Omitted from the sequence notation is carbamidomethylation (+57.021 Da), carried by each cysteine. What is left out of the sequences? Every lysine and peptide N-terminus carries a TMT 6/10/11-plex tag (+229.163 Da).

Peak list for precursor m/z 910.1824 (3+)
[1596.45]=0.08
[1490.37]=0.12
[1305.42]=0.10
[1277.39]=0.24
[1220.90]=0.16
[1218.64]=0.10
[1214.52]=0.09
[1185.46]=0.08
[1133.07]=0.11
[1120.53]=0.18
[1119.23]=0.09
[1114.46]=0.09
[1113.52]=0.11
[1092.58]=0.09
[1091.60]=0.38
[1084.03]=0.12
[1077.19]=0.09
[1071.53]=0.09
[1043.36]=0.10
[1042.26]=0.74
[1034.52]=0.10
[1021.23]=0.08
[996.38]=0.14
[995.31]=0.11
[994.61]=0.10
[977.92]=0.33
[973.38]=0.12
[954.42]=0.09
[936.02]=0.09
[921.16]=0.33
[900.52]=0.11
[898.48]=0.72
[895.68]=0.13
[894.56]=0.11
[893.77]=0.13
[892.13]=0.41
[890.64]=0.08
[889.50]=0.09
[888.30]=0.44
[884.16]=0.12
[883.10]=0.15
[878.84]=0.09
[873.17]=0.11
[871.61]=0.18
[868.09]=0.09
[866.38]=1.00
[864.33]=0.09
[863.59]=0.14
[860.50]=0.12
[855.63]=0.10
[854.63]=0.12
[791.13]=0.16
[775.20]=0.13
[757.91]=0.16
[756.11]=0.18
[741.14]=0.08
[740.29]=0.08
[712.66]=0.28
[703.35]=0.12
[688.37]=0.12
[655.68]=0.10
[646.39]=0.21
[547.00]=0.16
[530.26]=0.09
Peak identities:
547.00,y(3) +GKN
646.39,y(4) +V
775.20,y(5) +E
888.30,y(6) +L
1218.64,y(9) +SQD
1305.42,y(10) +S
1185.46,y(18)++
655.68,b(8)++
712.66,b(9)++ +L
756.11,b(10)++ +S
863.59,b(12)++ +SQ
921.16,b(13)++ +D
977.92,b(14)++ +L
1042.26,b(15)++ +E
1091.60,b(16)++ +V
1113.52,y(8)-H2O
703.35,b(9)-H2O++
688.37,a(2)
866.38,b(4)-H2O or b(18)+++
889.50,y(6) M+1
1114.46,y(8)-H2O M+1
Putative IDs:
- EKPAPELSLSSQDLEVGKN: 0.99
Modified residues: only the fixed ones; Molecular formula: C111[13C]12H205N26[15N]3O39; Monoisotopic mass: 2727.5263 Da; Matched intensity: 47%; Bonds covered: 9 of 18; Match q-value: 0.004; Measured neutral mass: 2727.525 Da; Residues whose order the peaks leave open: K2-S8, S11-Q12, G17-N19

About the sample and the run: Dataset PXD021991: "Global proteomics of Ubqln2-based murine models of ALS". The study covers Homo sapiens and Mus musculus. Recorded for this sample: material: hippocampus; tmt channels: Ubqln2 knockout and wild type littermates mixed; method: TMT10-plex SPS-MS3, Orbitrap Fusion; fraction: 4. Digest: trypsin. Ion dissociation was performed by CID. Fragment masses are of low resolution, good to about 0.5 m/z.